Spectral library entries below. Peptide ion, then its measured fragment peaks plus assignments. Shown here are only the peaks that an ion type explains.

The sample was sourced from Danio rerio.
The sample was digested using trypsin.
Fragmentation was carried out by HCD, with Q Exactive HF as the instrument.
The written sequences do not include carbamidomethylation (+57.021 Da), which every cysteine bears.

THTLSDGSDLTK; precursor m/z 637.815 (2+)
239.114 100 b2
248.160 11 y2
340.162 17 b3
361.245 11 y3
578.284 12 y11-H2O 2+
628.813 48 p-H2O 2+
822.388 23 y8
914.385 11 b9
935.467 26 y9
1036.512 49 y10
Chance of being right: 0.99